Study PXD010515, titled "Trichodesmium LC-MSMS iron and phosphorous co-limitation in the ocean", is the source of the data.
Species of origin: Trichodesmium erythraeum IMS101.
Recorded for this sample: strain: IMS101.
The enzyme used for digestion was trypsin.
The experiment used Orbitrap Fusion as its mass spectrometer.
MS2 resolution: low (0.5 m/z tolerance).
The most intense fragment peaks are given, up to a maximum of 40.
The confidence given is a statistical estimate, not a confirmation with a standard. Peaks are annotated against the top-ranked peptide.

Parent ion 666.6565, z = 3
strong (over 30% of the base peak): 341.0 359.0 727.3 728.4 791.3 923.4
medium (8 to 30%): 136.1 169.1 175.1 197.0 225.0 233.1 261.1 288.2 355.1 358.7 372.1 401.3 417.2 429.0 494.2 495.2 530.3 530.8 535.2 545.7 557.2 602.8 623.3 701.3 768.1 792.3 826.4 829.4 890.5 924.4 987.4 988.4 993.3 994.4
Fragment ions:
y1 175.1
y3 417.2
y4 530.3
y7 791.3
y8 890.5
y9 987.4
y9++ 494.2
b3-NH3 372.1
b7-NH3 923.4
imm(Y) 136.1
y7 13C 792.3
b7-NH3 13C 924.4
Candidate: QEMKPYYAPVGGM(+15.99)IQNR (prob. 90%)
Modified residues: oxidation on M13
Chemical formula: C87H136N24O26S2
Monoisotopic mass: 1996.9499 Da
Precursor error: -1.1 ppm
Bond coverage: 6 of 16
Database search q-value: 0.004